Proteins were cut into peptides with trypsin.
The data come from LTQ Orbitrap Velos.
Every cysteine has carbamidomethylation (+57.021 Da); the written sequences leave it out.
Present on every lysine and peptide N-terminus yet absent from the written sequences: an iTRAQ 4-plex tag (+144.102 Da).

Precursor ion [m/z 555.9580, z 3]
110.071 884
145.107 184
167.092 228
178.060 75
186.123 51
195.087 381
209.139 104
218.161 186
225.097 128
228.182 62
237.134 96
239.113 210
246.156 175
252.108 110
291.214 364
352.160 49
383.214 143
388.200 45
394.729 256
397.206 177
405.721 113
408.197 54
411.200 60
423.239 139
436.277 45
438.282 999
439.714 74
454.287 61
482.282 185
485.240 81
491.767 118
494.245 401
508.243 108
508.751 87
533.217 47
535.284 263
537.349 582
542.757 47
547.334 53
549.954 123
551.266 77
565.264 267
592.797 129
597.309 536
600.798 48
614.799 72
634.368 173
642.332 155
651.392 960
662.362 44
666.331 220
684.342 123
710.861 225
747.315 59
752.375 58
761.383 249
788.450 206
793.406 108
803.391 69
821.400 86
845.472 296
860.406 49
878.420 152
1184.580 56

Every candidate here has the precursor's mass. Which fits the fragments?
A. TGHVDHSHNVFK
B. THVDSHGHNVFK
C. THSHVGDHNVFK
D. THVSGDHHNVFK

Option B. The matched b and y ions number 13 for A, 26 for B, 15 for C and 18 for D.

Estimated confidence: secure, 99%
Annotation: 438.282 y2; 651.392 y4; 110.071 H immonium; 537.349 y3; 597.309 b4; 195.087 internal HG; 291.214 y1; 845.472 y6; 565.264 b9++; 535.284 y8++; 394.729 y5++; 167.092 internal HG-CO; 710.861 y11++; 666.331 b5-H2O; 788.450 y5; 218.161 a1; 482.282 b3; 145.107 whole tag; 246.156 b1; 634.368 y4-NH3; 642.332 y10++; 878.420 b7; 383.214 b2; 423.239 y6++; 592.797 y9++; 225.097 internal SH; 684.342 b5; 549.954 parent-H2O+++; 491.767 y7++; 252.108 internal HN; 793.406 a6; 508.243 b8++; 209.139 internal HV-CO; 237.134 internal HV; 508.751 b8++ isotope; 821.400 b6; 439.714 b7++; 614.799 b10++; 803.391 b6-H2O; 454.287 a3; 411.200 b6++; 1184.580 y9; 408.197 internal GHNV; 860.406 b7-H2O; 352.160 internal HVD